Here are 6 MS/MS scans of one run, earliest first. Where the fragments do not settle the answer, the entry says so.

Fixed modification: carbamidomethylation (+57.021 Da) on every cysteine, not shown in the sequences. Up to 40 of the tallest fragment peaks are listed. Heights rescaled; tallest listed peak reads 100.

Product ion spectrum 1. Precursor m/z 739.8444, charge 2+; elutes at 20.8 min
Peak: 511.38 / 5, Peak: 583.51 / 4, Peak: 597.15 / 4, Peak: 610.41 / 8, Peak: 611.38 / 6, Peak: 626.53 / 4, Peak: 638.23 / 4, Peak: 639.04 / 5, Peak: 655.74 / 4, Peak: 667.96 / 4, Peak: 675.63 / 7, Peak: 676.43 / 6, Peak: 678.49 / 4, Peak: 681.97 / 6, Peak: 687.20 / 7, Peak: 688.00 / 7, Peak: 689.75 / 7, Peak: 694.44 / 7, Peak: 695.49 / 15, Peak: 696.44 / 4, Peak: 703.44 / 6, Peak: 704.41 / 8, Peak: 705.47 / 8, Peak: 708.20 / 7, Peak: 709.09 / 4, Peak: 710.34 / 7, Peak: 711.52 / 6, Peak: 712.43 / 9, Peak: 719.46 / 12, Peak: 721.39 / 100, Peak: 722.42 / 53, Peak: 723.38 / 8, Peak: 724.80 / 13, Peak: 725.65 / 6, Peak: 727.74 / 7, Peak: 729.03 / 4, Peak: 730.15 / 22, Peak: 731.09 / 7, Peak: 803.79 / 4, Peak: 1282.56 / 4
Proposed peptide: unidentified

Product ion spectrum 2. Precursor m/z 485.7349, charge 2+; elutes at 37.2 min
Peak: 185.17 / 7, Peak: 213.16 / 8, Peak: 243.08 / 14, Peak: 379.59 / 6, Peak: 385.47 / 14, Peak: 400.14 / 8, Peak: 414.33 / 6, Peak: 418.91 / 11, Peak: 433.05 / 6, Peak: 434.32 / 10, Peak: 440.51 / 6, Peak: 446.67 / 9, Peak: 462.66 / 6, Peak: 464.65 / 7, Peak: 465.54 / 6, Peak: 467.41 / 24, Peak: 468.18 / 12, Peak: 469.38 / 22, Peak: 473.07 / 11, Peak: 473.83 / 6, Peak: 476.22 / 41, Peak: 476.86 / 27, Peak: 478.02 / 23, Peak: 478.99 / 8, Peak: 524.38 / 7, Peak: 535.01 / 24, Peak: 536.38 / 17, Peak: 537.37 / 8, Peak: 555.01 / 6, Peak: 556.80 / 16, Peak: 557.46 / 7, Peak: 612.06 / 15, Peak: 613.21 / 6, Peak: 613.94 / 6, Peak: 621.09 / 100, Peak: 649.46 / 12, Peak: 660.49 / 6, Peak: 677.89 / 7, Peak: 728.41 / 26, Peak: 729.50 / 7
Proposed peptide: not identified

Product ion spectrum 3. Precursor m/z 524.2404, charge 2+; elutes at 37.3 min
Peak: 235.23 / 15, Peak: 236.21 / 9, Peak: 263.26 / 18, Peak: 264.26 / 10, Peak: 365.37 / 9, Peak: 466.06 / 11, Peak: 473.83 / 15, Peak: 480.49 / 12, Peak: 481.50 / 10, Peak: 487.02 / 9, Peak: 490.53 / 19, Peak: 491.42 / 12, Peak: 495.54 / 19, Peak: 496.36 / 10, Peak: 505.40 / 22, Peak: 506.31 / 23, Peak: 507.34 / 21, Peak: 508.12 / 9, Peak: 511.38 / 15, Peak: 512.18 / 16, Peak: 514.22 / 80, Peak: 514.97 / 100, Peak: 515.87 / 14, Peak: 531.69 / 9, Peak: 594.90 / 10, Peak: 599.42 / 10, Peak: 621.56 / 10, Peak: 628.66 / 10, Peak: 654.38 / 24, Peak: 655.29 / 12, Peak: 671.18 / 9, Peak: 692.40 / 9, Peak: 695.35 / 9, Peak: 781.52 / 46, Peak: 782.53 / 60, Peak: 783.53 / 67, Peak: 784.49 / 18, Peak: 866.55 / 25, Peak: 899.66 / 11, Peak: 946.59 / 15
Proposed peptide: unknown

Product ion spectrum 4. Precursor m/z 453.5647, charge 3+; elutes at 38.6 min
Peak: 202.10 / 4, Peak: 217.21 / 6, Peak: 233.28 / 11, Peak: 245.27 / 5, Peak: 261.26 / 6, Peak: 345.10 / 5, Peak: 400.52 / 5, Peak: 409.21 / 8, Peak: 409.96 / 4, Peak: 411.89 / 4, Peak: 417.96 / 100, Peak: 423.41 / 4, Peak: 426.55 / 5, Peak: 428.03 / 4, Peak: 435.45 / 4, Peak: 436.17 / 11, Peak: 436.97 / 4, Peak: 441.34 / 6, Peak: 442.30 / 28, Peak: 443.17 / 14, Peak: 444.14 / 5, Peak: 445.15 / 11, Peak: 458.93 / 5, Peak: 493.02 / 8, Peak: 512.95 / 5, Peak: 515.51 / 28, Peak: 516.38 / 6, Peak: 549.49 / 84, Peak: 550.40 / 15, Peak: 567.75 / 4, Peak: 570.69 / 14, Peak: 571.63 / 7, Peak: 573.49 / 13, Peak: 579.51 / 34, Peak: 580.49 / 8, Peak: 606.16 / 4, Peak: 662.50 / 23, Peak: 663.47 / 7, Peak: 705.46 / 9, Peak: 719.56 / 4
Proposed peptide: SNQLVEHFTQR
Probability: 35%
What each peak is:
Peak: 202.10 / 4 (b2), Peak: 217.21 / 6 (?), Peak: 233.28 / 11 (?), Peak: 245.27 / 5 (?), Peak: 261.26 / 6 (?), Peak: 345.10 / 5 (?), Peak: 400.52 / 5 (?), Peak: 409.21 / 8 (y6(2+)), Peak: 409.96 / 4 (?), Peak: 411.89 / 4 (?), Peak: 417.96 / 100 (?), Peak: 423.41 / 4 (?), Peak: 426.55 / 5 (?), Peak: 428.03 / 4 (?), Peak: 435.45 / 4 (?), Peak: 436.17 / 11 (?), Peak: 436.97 / 4 (?), Peak: 441.34 / 6 (?), Peak: 442.30 / 28 (?), Peak: 443.17 / 14 (?), Peak: 444.14 / 5 (?), Peak: 445.15 / 11 (?), Peak: 458.93 / 5 (y7(2+)), Peak: 493.02 / 8 (?), Peak: 512.95 / 5 (?), Peak: 515.51 / 28 (y8(2+)), Peak: 516.38 / 6 (?), Peak: 549.49 / 84 (?), Peak: 550.40 / 15 (?), Peak: 567.75 / 4 (?), Peak: 570.69 / 14 (?), Peak: 571.63 / 7 (?), Peak: 573.49 / 13 (?), Peak: 579.51 / 34 (y9(2+)), Peak: 580.49 / 8 (?), Peak: 606.16 / 4 (?), Peak: 662.50 / 23 (?), Peak: 663.47 / 7 (?), Peak: 705.46 / 9 (?), Peak: 719.56 / 4 (?)

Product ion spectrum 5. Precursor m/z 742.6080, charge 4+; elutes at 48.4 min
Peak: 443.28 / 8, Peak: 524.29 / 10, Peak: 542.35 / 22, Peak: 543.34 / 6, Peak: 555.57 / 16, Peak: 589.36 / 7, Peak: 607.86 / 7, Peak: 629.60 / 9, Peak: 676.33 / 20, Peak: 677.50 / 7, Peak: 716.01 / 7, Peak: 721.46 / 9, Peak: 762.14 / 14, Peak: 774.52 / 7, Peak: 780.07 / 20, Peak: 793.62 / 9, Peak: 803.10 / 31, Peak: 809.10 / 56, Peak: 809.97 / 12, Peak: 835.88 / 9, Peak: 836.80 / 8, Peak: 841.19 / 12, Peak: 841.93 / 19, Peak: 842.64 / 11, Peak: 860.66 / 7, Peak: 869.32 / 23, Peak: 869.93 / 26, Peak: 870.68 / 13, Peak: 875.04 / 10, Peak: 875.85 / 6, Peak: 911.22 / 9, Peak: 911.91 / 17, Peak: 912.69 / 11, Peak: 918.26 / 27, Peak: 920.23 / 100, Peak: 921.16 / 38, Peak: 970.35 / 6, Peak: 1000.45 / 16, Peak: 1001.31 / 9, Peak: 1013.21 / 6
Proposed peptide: unassigned

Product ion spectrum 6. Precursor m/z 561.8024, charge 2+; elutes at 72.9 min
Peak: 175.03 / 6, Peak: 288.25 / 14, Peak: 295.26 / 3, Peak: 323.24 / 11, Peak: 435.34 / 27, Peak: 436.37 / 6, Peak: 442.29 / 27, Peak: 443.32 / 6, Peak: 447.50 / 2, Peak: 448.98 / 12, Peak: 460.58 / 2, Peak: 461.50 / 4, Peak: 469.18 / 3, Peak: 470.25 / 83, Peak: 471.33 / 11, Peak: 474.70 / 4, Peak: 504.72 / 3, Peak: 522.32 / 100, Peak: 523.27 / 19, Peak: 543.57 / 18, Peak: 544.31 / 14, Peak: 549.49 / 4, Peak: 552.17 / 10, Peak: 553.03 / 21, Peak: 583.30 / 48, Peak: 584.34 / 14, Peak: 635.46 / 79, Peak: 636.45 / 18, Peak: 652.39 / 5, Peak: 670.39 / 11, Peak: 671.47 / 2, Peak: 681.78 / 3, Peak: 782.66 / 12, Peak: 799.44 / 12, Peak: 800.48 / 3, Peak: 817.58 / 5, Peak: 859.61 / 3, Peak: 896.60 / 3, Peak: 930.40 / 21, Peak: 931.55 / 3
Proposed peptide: EPGGFLSFLR
Probability: 98%
What each peak is:
Peak: 175.03 / 6 (y1), Peak: 288.25 / 14 (y2), Peak: 295.26 / 3 (?), Peak: 323.24 / 11 (b4-H2O), Peak: 435.34 / 27 (y3), Peak: 436.37 / 6 (y3 13C), Peak: 442.29 / 27 (?), Peak: 443.32 / 6 (?), Peak: 447.50 / 2 (?), Peak: 448.98 / 12 (y8(2+)), Peak: 460.58 / 2 (?), Peak: 461.50 / 4 (?), Peak: 469.18 / 3 (?), Peak: 470.25 / 83 (b5-H2O), Peak: 471.33 / 11 (b5-H2O 13C), Peak: 474.70 / 4 (?), Peak: 504.72 / 3 (?), Peak: 522.32 / 100 (y4), Peak: 523.27 / 19 (y4 13C), Peak: 543.57 / 18 (?), Peak: 544.31 / 14 (?), Peak: 549.49 / 4 (?), Peak: 552.17 / 10 (?), Peak: 553.03 / 21 (parent-H2O(2+)), Peak: 583.30 / 48 (b6-H2O), Peak: 584.34 / 14 (b6-H2O 13C), Peak: 635.46 / 79 (y5), Peak: 636.45 / 18 (y5 13C), Peak: 652.39 / 5 (?), Peak: 670.39 / 11 (b7-H2O), Peak: 671.47 / 2 (b7-H2O 13C), Peak: 681.78 / 3 (?), Peak: 782.66 / 12 (y6), Peak: 799.44 / 12 (?), Peak: 800.48 / 3 (?), Peak: 817.58 / 5 (b8-H2O), Peak: 859.61 / 3 (?), Peak: 896.60 / 3 (y8), Peak: 930.40 / 21 (?), Peak: 931.55 / 3 (?)

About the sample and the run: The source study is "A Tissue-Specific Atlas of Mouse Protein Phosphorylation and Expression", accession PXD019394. The sample under study is from Mus musculus. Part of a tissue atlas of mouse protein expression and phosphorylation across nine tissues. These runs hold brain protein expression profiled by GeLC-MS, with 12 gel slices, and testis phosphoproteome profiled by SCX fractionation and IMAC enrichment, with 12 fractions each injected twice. Conditions of this sample: run type: fraction series; material: brain; extract: whole proteome, in-gel tryptic digest; fraction: 2. The protein sample was treated with trypsin for digestion. Peptides were fragmented with CID and the spectra were recorded on LTQ Orbitrap. Fragment m/z values are accurate only to about 0.5.